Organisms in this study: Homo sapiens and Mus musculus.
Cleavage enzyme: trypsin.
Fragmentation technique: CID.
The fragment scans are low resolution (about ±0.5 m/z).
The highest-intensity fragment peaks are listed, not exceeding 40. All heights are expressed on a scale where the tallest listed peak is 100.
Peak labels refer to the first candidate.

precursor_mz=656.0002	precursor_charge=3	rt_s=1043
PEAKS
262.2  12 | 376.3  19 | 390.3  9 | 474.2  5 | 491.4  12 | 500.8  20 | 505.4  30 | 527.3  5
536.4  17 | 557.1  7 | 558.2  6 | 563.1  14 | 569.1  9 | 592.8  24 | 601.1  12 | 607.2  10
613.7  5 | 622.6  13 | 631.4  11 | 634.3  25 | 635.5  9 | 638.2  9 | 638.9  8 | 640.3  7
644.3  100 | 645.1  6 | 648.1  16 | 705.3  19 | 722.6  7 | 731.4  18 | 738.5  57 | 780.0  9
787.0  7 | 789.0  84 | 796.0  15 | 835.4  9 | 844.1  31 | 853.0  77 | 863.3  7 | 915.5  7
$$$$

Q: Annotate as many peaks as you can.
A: 262.2 b2; 376.3 y1; 390.3 b3; 474.2 b4-NH3; 491.4 b4; 500.8 y7^2; 505.4 y2; 527.3 y8-H2O^2; 536.4 y8^2; 569.1 y13^3; 592.8 y9^2; 607.2 y14^3; 622.6 b11-H2O^2; 631.4 b11^2; 634.3 y3; 635.5 y3 iso1; 648.1 y10-H2O^2; 705.3 y4; 722.6 b13-H2O^2; 731.4 b13^2; 738.5 y11^2; 780.0 y12-H2O^2; 787.0 b14-H2O^2; 789.0 y12^2; 796.0 b14^2; 844.1 y13-H2O^2; 853.0 y13^2

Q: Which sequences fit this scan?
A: FNQTYQLAHGTAEEK[+229.1629]
Confidence: secure, 99%